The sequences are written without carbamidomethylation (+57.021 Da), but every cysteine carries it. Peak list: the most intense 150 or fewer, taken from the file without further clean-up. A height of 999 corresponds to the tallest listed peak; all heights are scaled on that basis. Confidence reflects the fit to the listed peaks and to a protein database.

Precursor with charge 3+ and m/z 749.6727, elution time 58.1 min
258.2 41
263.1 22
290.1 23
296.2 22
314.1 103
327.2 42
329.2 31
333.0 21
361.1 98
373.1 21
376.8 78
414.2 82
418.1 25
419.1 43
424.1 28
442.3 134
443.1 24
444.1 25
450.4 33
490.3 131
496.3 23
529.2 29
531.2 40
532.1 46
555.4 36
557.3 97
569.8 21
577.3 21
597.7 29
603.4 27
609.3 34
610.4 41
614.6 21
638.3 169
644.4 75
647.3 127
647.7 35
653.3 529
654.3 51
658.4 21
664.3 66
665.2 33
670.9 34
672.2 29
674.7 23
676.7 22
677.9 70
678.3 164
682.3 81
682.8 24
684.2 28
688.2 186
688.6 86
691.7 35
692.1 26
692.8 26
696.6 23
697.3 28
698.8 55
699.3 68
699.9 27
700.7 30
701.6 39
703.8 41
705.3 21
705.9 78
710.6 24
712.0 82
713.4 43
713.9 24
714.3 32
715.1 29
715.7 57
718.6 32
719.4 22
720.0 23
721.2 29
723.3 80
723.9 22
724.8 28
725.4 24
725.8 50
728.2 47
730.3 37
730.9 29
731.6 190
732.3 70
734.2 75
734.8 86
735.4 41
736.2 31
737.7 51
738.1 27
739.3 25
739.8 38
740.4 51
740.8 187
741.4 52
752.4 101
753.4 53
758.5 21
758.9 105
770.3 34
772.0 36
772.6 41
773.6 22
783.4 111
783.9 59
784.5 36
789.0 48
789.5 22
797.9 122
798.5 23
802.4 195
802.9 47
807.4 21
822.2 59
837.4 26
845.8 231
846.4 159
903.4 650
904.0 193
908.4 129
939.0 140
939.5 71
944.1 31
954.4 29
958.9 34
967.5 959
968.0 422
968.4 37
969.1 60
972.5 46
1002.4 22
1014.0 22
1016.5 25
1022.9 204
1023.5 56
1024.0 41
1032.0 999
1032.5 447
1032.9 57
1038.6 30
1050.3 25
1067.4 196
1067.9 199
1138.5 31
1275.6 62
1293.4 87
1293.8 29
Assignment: LAEGADSSAAVHDDGVVYEADR
Certainty: confident, 99%
Formula: C93H143N27O38
Explained intensity: 48%
Bond coverage: 19 of 21
Taxon: Prymnesium parvum
Assignments: [(290.1, "y2"), (296.2, "b3-H2O"), (314.1, "b3"), (361.1, "y3"), (442.3, "b5"), (490.3, "y4"), (557.3, "b6"), (638.3, "y11++"), (644.4, "b7"), (653.3, "y5"), (654.3, "y5 isotope"), (688.2, "y12++"), (688.6, "y20+++"), (712.0, "y21+++"), (713.4, "b8-H2O"), (723.3, "y13++"), (752.4, "y6"), (753.4, "y6 isotope"), (758.9, "y14++"), (797.9, "b17++"), (802.4, "b9 or y15++"), (845.8, "y16++"), (903.4, "y17++"), (908.4, "y8"), (939.0, "y18++"), (967.5, "y19++"), (972.5, "b11"), (1023.5, "y9"), (1032.0, "y20++"), (1067.9, "y21++"), (1138.5, "y10"), (1275.6, "y11")]

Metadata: In terms of species, the sample is from Prymnesium parvum. Conditions of this sample: strain: 12B1; material: lyophilized cell pellet; extract: tryptic peptides (urea/SDS lysate). Proteins were subjected to digestion with trypsin. The measurements used Orbitrap Fusion as the mass spectrometer and CID for fragmentation. Fragment masses are of low resolution, good to about 0.5 m/z.